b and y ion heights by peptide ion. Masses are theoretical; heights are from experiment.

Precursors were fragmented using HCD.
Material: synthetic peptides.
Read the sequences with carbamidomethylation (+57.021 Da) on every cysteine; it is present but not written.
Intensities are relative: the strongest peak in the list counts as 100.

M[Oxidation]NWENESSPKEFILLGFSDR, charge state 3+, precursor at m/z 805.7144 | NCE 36
(175.12 | 56) [y1]
(262.09 | 44) [b2]
(290.15 | 3) [y2]
(377.18 | 10) [y3]
(448.16 | 23) [b3]
(524.25 | 14) [y4]
(577.21 | 3) [b4]
(581.27 | 100) [y5]
(662.87 | 5) [y11^2]
(694.35 | 67) [y6]
(711.39 | 7) [y12^2]
(807.44 | 74) [y7]
(919.97 | 5) [y16^2]
(920.52 | 39) [y8]
(984.49 | 4) [y17^2]
(1067.59 | 37) [y9]
(1077.53 | 3) [y18^2]
(1196.63 | 31) [y10]
(1324.73 | 9) [y11]
(1421.78 | 23) [y12]
(1508.81 | 6) [y13]
(1595.84 | 3) [y14]

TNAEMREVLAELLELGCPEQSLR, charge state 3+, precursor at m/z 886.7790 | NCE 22
(175.12 | 7) [y1]
(288.20 | 4) [y2]
(365.20 | 2) [y6^2]
(375.24 | 9) [y3]
(445.21 | 7) [y7^2]
(503.29 | 4) [y4]
(530.27 | 6) [y9^2]
(558.28 | 2) [b10^2]
(594.79 | 4) [y10^2]
(622.80 | 26) [b11^2]
(651.33 | 2) [y11^2]
(679.34 | 42) [b12^2]
(729.39 | 55) [y6]
(735.88 | 32) [b13^2]
(800.41 | 79) [b14^2]
(856.95 | 27) [b15^2]
(885.46 | 20) [b16^2]
(889.42 | 37) [y7]
(931.43 | 5) [b8]
(946.44 | 100) [y8]
(965.47 | 10) [b17^2]
(1044.51 | 4) [b9]
(1059.53 | 18) [y9]
(1115.55 | 8) [b10]
(1188.57 | 18) [y10]
(1242.61 | 2) [b22^2]
(1244.59 | 9) [b11]
(1301.65 | 4) [y11]
(1357.68 | 7) [b12]
(1470.76 | 4) [b13]
(1599.80 | 5) [b14]

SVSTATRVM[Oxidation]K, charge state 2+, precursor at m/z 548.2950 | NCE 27
(147.11 | 26) [y1]
(187.11 | 35) [b2]
(274.14 | 9) [b3]
(294.15 | 6) [y2]
(393.22 | 4) [y3]
(411.73 | 7) [y7^2]
(455.24 | 67) [y8^2]
(504.78 | 7) [y9^2]
(650.37 | 16) [y5]
(703.37 | 5) [b7]
(721.40 | 17) [y6]
(802.44 | 6) [b8]
(822.45 | 19) [y7]
(909.48 | 100) [y8]
(949.48 | 11) [b9]

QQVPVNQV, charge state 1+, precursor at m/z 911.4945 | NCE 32
(246.14 | 4) [y2]
(257.12 | 21) [b2]
(356.19 | 18) [b3]
(360.19 | 22) [y3]
(459.26 | 4) [y4]
(556.31 | 100) [y5]
(655.38 | 11) [y6]
(666.36 | 3) [b6]

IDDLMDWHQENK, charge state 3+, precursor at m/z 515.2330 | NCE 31
(147.11 | 13) [y1]
(229.12 | 46) [b2]
(261.16 | 26) [y2]
(328.16 | 2) [y5^2]
(344.15 | 56) [b3]
(390.20 | 7) [y3]
(421.20 | 19) [y6^2]
(478.71 | 14) [y7^2]
(518.26 | 23) [y4]
(544.23 | 51) [y8^2]
(600.78 | 34) [y9^2]
(655.32 | 42) [y5]
(715.80 | 100) [y11^2]
(841.40 | 37) [y6]
(956.42 | 64) [y7]
(1087.46 | 40) [y8]
(1200.55 | 3) [y9]

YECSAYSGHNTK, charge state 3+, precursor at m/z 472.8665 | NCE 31
(147.11 | 31) [y1]
(248.16 | 10) [y2]
(278.65 | 7) [y5^2]
(293.11 | 51) [b2]
(322.16 | 16) [y6^2]
(362.20 | 19) [y3]
(403.69 | 29) [y7^2]
(439.21 | 11) [y8^2]
(453.14 | 13) [b3]
(482.73 | 23) [y9^2]
(499.26 | 15) [y4]
(556.28 | 53) [y5]
(562.74 | 87) [y10^2]
(611.21 | 8) [b5]
(627.26 | 33) [y11^2]
(643.32 | 100) [y6]
(806.38 | 71) [y7]
(877.42 | 40) [y8]
(964.45 | 33) [y9]

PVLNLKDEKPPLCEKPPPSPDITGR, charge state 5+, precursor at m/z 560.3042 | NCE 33
(175.12 | 6) [y1]
(197.13 | 46) [b2]
(232.14 | 4) [y2]
(310.21 | 65) [b3]
(329.68 | 42) [y6^2]
(333.19 | 21) [y3]
(411.24 | 3) [b11^3]
(424.26 | 10) [b4]
(446.27 | 29) [y4]
(448.93 | 2) [b12^3]
(470.25 | 3) [y9^2]
(502.28 | 2) [b13^3]
(518.77 | 7) [y10^2]
(537.34 | 3) [b5]
(545.29 | 6) [b14^3]
(561.30 | 100) [y5]
(567.83 | 3) [b10^2]
(587.64 | 8) [y16^3]
(620.34 | 6) [b16^3]
(658.35 | 44) [y6]
(714.05 | 4) [b19^3]
(745.38 | 10) [y7]
(784.75 | 3) [b21^3]
(842.44 | 11) [y8]
(880.95 | 4) [y16^2]
(939.49 | 2) [y9]
(1036.54 | 4) [y10]

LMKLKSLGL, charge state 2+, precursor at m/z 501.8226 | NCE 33
(132.10 | 27) [y1]
(189.12 | 24) [y2]
(245.13 | 15) [b2]
(302.21 | 2) [y3]
(351.22 | 1) [b6^2]
(373.23 | 8) [b3]
(379.76 | 39) [y7^2]
(389.24 | 8) [y4]
(407.76 | 3) [b7^2]
(436.28 | 3) [b8^2]
(445.28 | 38) [y8^2]
(486.31 | 13) [b4]
(517.33 | 38) [y5]
(614.41 | 2) [b5]
(630.42 | 62) [y6]
(701.44 | 13) [b6]
(758.51 | 100) [y7]
(814.52 | 4) [b7]
(889.55 | 25) [y8]

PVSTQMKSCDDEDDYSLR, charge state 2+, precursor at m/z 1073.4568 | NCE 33
(175.12 | 25) [y1]
(197.13 | 29) [b2]
(284.16 | 25) [b3]
(375.24 | 8) [y3]
(385.21 | 8) [b4]
(513.27 | 35) [b5]
(538.30 | 78) [y4]
(644.31 | 30) [b6]
(653.33 | 44) [y5]
(747.30 | 6) [b13^2]
(768.35 | 7) [y6]
(772.40 | 16) [b7]
(817.33 | 8) [y13^2]
(897.39 | 31) [y7]
(931.88 | 11) [y15^2]
(975.40 | 54) [y16^2]
(1012.42 | 34) [y8]
(1024.93 | 8) [y17^2]
(1127.45 | 8) [y9]
(1287.48 | 36) [y10]
(1374.51 | 100) [y11]
(1502.61 | 42) [y12]
(1633.65 | 19) [y13]

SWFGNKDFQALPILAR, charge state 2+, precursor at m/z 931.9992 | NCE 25
(175.12 | 13) [y1]
(274.12 | 16) [b2]
(359.24 | 8) [y3]
(569.38 | 100) [y5]
(682.46 | 16) [y6]
(721.91 | 48) [y13^2]
(753.50 | 32) [y7]
(795.44 | 89) [y14^2]
(835.37 | 16) [b7]
(881.56 | 14) [y8]
(1028.63 | 32) [y9]
(1143.65 | 63) [y10]
(1294.62 | 51) [b11]

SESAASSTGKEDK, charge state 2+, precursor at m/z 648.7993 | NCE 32
(147.11 | 15) [y1]
(217.08 | 83) [b2]
(262.14 | 17) [y2]
(304.11 | 34) [b3]
(375.15 | 13) [b4]
(391.18 | 8) [y3]
(426.21 | 10) [y8^2]
(446.19 | 11) [b5]
(461.73 | 13) [y9^2]
(497.25 | 10) [y10^2]
(519.28 | 7) [y4]
(533.22 | 2) [b6]
(540.76 | 49) [y11^2]
(576.30 | 18) [y5]
(605.28 | 4) [y12^2]
(677.35 | 26) [y6]
(764.38 | 39) [y7]
(851.41 | 100) [y8]
(922.45 | 89) [y9]
(993.48 | 38) [y10]
(1035.46 | 7) [b11]
(1080.52 | 70) [y11]
(1150.49 | 7) [b12]

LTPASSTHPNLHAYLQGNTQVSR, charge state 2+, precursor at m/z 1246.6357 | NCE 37
(175.12 | 21) [y1]
(262.15 | 13) [y2]
(489.28 | 7) [y4]
(687.35 | 8) [y12^2]
(704.37 | 9) [y6]
(761.39 | 21) [y7]
(795.40 | 17) [b8]
(849.44 | 13) [y15^2]
(889.45 | 25) [y8]
(917.97 | 8) [y16^2]
(1002.53 | 25) [y9]
(1006.50 | 9) [b10]
(1012.01 | 5) [y18^2]
(1119.58 | 5) [b11]
(1139.57 | 25) [y21^2]
(1165.60 | 40) [y10]
(1236.63 | 56) [y11]
(1256.64 | 6) [b12]
(1327.68 | 6) [b13]
(1373.69 | 42) [y12]
(1486.78 | 17) [y13]
(1697.87 | 100) [y15]
(1834.93 | 7) [y16]